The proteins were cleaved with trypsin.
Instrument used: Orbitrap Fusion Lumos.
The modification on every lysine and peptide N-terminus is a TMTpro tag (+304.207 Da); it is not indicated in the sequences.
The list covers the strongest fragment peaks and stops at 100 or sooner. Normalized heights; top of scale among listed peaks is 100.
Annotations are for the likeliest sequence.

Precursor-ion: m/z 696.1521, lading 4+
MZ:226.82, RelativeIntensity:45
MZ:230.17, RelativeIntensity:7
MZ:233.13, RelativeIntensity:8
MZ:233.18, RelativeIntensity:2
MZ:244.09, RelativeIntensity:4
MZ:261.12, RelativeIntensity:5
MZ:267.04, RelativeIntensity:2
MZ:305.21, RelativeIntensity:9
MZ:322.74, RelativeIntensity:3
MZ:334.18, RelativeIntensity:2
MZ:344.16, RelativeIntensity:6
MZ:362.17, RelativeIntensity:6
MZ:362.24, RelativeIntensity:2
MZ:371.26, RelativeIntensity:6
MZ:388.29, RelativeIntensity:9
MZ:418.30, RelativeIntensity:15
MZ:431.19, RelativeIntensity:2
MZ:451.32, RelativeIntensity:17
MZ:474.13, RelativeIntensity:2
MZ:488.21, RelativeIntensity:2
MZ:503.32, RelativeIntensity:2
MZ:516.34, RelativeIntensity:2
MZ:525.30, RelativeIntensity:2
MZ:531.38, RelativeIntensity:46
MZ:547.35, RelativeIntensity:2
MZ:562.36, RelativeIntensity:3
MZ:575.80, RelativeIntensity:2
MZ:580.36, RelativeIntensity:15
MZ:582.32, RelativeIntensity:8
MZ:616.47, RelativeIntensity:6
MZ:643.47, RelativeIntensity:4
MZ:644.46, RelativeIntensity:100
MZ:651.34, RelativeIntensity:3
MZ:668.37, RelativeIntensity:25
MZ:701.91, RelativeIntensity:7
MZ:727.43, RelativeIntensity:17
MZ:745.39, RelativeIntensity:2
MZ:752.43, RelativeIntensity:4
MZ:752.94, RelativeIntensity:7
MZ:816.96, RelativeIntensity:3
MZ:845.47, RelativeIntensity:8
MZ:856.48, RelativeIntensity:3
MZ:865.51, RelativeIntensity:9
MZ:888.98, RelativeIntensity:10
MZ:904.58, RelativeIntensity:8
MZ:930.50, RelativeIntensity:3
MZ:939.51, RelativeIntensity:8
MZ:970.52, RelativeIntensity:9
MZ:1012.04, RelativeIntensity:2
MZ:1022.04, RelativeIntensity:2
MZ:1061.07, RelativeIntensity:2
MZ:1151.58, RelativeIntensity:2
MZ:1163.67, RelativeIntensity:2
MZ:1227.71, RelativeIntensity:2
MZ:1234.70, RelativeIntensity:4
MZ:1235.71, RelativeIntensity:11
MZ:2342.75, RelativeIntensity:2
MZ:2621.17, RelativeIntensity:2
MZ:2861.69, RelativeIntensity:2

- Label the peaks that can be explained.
  y1 451.32 | y2 580.36 | y3 727.43 | y4 856.48 | y5 970.52 | y6++ 701.91 | y7++ 752.43 | y8++ 816.96 | y9++ 845.47 | y10++ 888.98 | y11++ 939.51 | b1 418.30 | b2 531.38 | b3 644.46 | b5 904.58 | y2-H2O 562.36 | y11-H2O++ 930.50 | y12-H2O++ 1012.04 | a3 616.47 | int. PY-CO 233.13 | int. NE 244.09 | int. PY 261.12 | int. PYT-H2O 344.16 | int. PYT 362.17 | int. KN 547.35 | intact tag 305.21

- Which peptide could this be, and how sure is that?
  - LLLPYTSGETKNEFEK, probability 0.99

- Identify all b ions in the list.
  b1, b2, b3 and b5.

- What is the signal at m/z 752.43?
  The signal at m/z 752.43 is annotated y7++: the last 7 residues (TKNEFEK), charge 2+.

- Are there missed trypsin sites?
  n = 1; after K11.

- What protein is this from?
  Transcriptional reguator, TetR family (Bd3521, Q6MHM0), residues 183 to 198.